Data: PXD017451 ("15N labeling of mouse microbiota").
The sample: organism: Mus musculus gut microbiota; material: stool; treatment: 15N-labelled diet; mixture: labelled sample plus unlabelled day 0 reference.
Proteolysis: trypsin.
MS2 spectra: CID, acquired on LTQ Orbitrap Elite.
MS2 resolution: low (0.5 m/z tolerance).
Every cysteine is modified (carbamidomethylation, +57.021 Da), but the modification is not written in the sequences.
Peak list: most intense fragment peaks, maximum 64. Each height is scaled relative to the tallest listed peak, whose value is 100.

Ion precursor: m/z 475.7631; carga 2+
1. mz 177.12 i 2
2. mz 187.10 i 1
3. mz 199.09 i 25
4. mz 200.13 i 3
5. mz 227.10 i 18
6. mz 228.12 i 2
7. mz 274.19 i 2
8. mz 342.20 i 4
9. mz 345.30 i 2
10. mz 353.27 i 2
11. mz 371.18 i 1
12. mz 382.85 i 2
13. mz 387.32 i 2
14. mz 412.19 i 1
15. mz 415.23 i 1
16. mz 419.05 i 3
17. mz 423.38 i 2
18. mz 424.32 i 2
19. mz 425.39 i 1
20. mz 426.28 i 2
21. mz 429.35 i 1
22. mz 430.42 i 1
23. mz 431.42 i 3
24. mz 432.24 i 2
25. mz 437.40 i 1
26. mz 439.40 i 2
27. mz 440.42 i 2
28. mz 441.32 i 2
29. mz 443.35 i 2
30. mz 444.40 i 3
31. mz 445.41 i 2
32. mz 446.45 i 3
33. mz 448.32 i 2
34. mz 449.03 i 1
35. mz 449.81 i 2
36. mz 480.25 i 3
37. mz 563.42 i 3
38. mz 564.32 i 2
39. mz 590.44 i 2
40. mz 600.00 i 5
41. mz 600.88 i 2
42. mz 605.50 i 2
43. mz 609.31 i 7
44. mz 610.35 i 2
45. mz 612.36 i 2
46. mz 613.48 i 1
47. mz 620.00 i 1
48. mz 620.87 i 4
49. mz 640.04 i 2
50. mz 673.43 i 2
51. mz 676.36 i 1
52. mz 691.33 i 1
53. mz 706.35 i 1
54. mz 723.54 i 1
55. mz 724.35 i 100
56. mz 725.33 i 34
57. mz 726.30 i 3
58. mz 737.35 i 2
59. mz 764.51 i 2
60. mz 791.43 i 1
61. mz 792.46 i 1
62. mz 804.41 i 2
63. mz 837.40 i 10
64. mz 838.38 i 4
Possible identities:
1. LLDYDALK 80%
Precursor neutral mass: 949.512 Da
Peak annotations:
199.09: a2
227.10: b2
342.20: b3
609.31: y5
610.35: y5+i
724.35: y6
725.33: y6+i
837.40: y7
838.38: y7+i